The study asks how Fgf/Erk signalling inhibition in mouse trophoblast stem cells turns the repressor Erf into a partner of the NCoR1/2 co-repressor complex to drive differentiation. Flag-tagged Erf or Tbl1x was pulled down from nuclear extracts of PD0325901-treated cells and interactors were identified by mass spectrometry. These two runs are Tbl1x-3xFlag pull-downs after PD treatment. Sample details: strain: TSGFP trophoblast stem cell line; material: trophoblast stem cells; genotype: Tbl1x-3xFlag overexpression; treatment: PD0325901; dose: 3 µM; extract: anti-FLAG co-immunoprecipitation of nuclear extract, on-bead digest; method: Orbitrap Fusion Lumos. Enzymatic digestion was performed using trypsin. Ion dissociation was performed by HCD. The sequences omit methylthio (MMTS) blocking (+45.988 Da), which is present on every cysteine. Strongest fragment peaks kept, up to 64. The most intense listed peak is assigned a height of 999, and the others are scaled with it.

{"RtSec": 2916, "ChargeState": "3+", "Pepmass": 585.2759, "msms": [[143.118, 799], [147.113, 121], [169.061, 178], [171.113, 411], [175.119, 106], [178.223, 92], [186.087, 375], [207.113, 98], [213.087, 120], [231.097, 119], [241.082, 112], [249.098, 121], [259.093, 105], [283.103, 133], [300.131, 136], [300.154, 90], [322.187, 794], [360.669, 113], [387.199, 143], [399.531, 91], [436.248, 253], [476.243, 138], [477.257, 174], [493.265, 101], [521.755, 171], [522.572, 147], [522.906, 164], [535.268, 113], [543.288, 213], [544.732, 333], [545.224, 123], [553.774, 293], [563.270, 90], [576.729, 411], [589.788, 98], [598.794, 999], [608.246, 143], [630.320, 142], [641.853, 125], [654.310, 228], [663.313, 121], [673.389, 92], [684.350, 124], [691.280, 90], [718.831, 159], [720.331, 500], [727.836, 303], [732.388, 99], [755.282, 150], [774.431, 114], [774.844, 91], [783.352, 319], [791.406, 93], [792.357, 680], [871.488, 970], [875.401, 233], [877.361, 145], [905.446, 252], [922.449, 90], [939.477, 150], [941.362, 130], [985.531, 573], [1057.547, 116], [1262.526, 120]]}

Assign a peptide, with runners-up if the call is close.
GLEEEPGHGKPEGDFR
Match probability: 99%

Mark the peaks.
143.118 [a2], 171.113 [b2], 175.119 [y1], 231.097 [EE-CO internal], 241.082 [EE-H2O internal], 259.093 [EE internal], 300.154 [b3], 322.187 [y2], 360.669 [y6++], 477.257 [PGHGK internal], 521.755 [y9++], 589.788 [y11-H2O++], 598.794 [y11++], 654.310 [y12-H2O++], 663.313 [y12++], 718.831 [y13-H2O++], 720.331 [y6], 727.836 [y13++], 783.352 [y14-H2O++], 792.357 [y14++], 905.446 [y8]

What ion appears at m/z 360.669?
The ion y6++ accounts for m/z 360.669: the last 6 residues (PEGDFR), charge 2+.

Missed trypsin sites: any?
The peptide contains none.